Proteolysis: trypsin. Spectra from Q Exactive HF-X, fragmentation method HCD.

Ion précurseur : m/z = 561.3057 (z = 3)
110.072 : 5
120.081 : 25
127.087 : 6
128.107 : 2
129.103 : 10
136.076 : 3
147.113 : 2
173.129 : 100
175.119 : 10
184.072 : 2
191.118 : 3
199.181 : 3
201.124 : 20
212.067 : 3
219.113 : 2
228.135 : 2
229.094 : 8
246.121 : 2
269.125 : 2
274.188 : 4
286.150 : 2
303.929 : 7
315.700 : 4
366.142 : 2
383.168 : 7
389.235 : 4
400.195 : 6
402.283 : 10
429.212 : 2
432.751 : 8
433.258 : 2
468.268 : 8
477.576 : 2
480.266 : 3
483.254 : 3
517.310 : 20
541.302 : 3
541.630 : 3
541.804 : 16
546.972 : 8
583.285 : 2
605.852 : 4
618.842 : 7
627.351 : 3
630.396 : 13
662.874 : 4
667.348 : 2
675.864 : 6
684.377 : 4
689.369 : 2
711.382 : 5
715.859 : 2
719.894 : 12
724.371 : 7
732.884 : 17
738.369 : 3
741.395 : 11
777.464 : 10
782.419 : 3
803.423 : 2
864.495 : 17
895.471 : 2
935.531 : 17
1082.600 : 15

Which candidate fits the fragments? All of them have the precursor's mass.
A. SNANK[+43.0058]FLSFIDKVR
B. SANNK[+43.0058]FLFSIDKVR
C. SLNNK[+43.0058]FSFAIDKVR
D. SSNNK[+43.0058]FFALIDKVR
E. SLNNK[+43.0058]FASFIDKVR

E, sequence SLNNK[+43.0058]FASFIDKVR. Count of matched b and y ions: 10 for A, 9 for B, 15 for C, 6 for D and 19 for E.

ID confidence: 0.85
Peak assignments: {"y1": 175.12, "y2": 274.19, "y3": 402.28, "y4": 517.31, "y5": 630.40, "y5^2": 315.70, "y6": 777.46, "y6^2": 389.24, "y7": 864.50, "y7^2": 432.75, "y8": 935.53, "y8^2": 468.27, "y9": 1082.60, "y9^2": 541.80, "y10^2": 627.35, "y11^2": 684.38, "y12^2": 741.40, "b2": 201.12, "b4": 429.21, "y10-NH3^2": 618.84, "y11-NH3^2": 675.86, "y12-NH3^2": 732.88, "b5-NH3": 583.29, "a2": 173.13, "int. FA-CO": 191.12, "int. FA": 219.11, "int. LN": 228.14, "int. NN": 229.09, "int. NK[+43.0058]": 286.15, "int. NNK[+43.0058]": 400.20, "imm(F)": 120.08}